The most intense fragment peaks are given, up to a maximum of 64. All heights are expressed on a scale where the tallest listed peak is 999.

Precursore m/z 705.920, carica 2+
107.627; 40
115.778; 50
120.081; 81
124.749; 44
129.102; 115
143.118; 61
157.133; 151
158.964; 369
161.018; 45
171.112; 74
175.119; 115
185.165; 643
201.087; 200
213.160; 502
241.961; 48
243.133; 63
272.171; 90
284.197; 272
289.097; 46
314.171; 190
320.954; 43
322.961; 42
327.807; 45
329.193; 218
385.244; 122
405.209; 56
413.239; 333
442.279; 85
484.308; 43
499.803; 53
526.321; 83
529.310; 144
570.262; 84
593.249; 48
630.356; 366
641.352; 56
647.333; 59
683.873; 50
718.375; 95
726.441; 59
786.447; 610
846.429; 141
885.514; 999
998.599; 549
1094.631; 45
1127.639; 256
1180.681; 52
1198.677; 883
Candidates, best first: {"IIGEITVIGPDRK": "likely, 80%", "IIGEIVTIGPDRK": "unlikely, 5%"}
The order of two neighbouring residues is in doubt.
Observed mass: 1409.825 Da
Peak annotations for the first candidate: 885.514 = y8+, 998.599 = y9+, 499.803 = y9++, 1127.639 = y10+, 284.197 = b3+, 413.239 = b4+, 526.321 = b5+, 726.441 = b7+, 129.102 = y1-H2O+, 385.244 = a4+

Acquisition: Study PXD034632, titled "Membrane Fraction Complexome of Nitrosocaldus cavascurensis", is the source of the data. Derived from Candidatus Nitrosocaldus cavascurensis. Recorded for this sample: material: cell membrane fraction; medium: freshwater medium with 1 mM ammonium chloride and 1 mM pyruvate; setting: bioreactor batch culture at 68 °C, pH 7.0; extract: n-dodecyl-beta-D-maltoside solubilized membrane proteins, blue-native PAGE gel bands. Proteolytic enzyme: trypsin. Mass spectrometer: Q Exactive HF. Multiply charged fragments may be listed at their singly charged m/z, since the data were charge-deconvoluted.